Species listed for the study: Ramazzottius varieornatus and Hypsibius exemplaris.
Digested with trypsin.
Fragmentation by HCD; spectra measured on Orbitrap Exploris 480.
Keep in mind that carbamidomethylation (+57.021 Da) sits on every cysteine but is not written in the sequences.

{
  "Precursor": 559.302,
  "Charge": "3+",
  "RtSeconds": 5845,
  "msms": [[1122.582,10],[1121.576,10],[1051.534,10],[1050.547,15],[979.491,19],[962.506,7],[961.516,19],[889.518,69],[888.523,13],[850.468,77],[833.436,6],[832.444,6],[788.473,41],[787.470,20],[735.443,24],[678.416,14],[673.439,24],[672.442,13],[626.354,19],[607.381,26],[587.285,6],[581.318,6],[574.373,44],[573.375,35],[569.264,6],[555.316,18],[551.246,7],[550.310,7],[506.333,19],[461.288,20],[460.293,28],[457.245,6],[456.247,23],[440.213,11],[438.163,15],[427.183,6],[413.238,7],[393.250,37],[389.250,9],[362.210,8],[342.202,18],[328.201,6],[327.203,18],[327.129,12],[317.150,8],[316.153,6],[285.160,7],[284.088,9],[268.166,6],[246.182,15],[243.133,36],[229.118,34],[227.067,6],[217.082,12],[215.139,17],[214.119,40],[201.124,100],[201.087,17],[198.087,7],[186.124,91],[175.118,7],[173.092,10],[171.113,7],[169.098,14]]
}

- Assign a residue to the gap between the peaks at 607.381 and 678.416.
  The residue matching the gap of 71.035 is alanine (A), residue mass 71.037.

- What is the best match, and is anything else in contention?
  NVLEVAAEN(deam)GATIFVK
Confidence: 0.99

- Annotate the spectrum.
  246.182  y2
393.250  y3
506.333  y4
607.381  y5
678.416  y6
735.443  y7
850.468  y8
1050.547  y10
1121.576  y11
214.119  b2
327.203  b3
456.247  b4
555.316  b5
626.354  b6
832.444  y8-H2O
833.436  y8-NH3
961.516  y9-H2O
186.124  a2
342.202  int. VLE
362.210  int. TIF
413.238  int. LEVA
1122.582  y11 isotope

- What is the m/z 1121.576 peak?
  At m/z 1121.576 the ion is y11, which denotes the last 11 residues (AAENGATIFVK), charge 1+.

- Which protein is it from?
  FAS1 domain-containing protein (RvY_06556-1, A0A1D1V8K7, Ramazzottius varieornatus), residues 73 to 88.

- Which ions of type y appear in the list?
  y2, y3, y4, y5, y6, y7, y8, y10 and y11.

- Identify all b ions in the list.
  b2, b3, b4, b5 and b6.